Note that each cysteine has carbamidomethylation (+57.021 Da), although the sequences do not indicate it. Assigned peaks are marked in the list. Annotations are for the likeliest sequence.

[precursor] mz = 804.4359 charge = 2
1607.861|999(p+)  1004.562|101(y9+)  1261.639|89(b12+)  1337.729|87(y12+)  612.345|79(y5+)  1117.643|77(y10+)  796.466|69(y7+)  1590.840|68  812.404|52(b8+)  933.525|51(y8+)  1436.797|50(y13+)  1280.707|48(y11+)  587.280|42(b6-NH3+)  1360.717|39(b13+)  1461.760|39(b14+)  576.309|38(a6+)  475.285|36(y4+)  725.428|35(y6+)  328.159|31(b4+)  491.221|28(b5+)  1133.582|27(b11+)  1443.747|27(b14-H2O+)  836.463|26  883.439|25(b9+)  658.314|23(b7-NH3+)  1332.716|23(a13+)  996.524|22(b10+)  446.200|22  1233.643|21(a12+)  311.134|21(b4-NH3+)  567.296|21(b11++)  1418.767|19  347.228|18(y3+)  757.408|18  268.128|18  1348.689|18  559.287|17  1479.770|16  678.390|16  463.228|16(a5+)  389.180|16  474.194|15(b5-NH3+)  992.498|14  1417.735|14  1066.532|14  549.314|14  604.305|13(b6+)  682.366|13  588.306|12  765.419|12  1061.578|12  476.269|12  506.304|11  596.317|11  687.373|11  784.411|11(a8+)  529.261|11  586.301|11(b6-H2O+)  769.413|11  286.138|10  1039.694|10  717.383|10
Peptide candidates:
1) GNVGYLAHAIHQVTK - 0.99
Monoisotopic mass: 1606.8580 Da | Explained intensity: 83% | Bond coverage: 13 of 14 | From protein: Aspartate aminotransferase, mitochondrial (Got2, P05202) | Protein positions: 416-430 | Organism: Mus musculus | Measured neutral mass: 1606.857 Da

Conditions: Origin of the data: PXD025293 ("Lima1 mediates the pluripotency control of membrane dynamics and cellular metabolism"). The analysed material came from Mus musculus. The sample: treatment: proximity-dependent biotinylation of Lima1 interactors; extract: anti-biotin antibody enrichment of biotinylated peptides. Proteins were subjected to digestion with trypsin. Instrument used: timsTOF Pro. The software merged each recognised isotope cluster into one peak at charge 1.